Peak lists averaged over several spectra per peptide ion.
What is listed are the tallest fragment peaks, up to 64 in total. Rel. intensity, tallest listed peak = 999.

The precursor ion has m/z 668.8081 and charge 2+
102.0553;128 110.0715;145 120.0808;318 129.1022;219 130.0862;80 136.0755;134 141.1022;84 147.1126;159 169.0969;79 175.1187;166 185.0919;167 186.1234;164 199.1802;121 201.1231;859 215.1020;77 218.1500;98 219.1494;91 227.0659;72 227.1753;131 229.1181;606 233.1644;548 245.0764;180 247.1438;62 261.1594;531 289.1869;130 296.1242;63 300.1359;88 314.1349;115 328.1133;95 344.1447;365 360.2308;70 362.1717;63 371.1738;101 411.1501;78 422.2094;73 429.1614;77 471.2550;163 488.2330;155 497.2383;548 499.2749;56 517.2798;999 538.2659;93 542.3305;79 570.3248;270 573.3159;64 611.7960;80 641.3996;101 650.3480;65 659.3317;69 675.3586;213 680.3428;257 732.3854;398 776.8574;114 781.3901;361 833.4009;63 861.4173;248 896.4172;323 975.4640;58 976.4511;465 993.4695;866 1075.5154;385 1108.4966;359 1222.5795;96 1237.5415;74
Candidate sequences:
#1 VEDPDTYPMAAK [near certain, 99%]
Modifications: none | Explained intensity: 60% | Source protein: Asparagine--tRNA ligase (asnS, P0A8M0) | Organism: Escherichia coli
Interpreted peaks: 102.06 is E immonium | 129.10 is y1-18 | 130.09 is y1-17 | 136.08 is Y immonium | 147.11 is y1 | 201.12 is a2 | 218.15 is y2 | 227.07 is ED-18 internal | 229.12 is b2 | 245.08 is ED internal | 289.19 is y3 | 296.12 is PDT-18 internal | 300.14 is PMA internal | 314.13 is PDT internal | 328.11 is DPD internal | 344.14 is b3 | 362.17 is TYP internal | 371.17 is PMAA internal | 429.16 is DPDT internal | 488.23 is y9-18^2 | 497.24 is y9^2 | 517.28 is y5 | 680.34 is y6 | 781.39 is y7 | 896.42 is y8 | 975.46 is y9-18 | 976.45 is y9-17 | 993.47 is y9 | 1108.50 is y10 | 1237.54 is y11

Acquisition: Biological source: Escherichia coli. The fragmentation method was HCD.